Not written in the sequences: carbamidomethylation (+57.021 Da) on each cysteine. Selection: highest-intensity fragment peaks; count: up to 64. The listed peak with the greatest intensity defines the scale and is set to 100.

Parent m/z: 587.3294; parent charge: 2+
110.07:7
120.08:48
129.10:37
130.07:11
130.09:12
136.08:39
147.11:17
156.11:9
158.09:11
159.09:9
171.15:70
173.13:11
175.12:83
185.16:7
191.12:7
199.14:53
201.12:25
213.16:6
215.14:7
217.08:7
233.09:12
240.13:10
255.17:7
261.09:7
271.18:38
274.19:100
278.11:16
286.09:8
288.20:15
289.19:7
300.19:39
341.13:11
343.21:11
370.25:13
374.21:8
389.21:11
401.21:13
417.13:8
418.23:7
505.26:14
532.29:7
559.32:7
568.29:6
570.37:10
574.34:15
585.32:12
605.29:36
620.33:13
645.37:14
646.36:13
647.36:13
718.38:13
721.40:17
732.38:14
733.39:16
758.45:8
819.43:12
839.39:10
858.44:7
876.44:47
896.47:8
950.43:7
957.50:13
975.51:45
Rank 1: VVVGTITDDVR
Est. probability: 99%
Runners-up: none found
PTMs: none | Elemental formula: C50H88N14O18 | Bond coverage: 8 of 10 | Protein match: Large ribosomal subunit protein eL18 (RPL18, Q07020) | Organism: Homo sapiens | Neutral mass: 1172.644 Da | Residues whose order the peaks leave open: T7-D8
Peak assignments: 175.12 y1; 274.19 y2; 389.21 y3; 605.29 y5; 718.38 y6; 819.43 y7; 876.44 y8; 975.51 y9; 199.14 b2; 158.09 y1-NH3; 401.21 y7-H2O 2+; 858.44 y8-H2O; 957.50 y9-H2O; 171.15 a2; 215.14 int. TI; 217.08 int. TD

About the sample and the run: The sample material stems from Homo sapiens. Fragmentation type: HCD.